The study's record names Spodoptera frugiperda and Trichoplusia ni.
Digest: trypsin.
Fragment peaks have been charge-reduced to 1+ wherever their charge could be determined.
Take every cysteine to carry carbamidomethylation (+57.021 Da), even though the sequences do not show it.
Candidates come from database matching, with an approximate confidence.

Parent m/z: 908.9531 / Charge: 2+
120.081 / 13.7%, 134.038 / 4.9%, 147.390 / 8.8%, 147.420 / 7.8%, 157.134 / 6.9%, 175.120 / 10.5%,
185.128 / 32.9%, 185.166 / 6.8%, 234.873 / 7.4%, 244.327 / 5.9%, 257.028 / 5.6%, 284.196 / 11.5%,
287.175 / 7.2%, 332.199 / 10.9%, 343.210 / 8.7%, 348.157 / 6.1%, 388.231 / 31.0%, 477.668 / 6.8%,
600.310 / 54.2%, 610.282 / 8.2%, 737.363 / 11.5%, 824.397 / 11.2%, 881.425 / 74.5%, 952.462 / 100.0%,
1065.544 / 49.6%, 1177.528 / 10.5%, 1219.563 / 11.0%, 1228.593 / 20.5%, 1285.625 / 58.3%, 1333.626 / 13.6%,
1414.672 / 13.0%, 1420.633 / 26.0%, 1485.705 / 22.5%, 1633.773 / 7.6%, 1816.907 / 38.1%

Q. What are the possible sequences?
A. IAFAEGYLAGSHPDNVR
P(correct): 99%
Runners-up: none

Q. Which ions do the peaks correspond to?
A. 175.120 y1; 388.231 y3; 600.310 y5; 737.363 y6; 824.397 y7; 881.425 y8; 952.462 y9; 1065.544 y10; 1228.593 y11; 1285.625 y12; 1414.672 y13; 1485.705 y14; 185.128 b2; 332.199 b3; 157.134 a2; 1816.907 prec; 348.157 internal-FAE; 120.081 immonium F

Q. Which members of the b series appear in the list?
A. b2 and b3.

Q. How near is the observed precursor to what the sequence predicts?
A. Calculated m/z: 908.9525; error: +0.7 ppm.

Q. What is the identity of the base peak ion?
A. The peak at m/z 952.462 is assigned to y9, which represents the last 9 residues (AGSHPDNVR), charge 1+.

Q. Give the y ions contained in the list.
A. y1, y3, y5, y6, y7, y8, y9, y10, y11, y12, y13 and y14.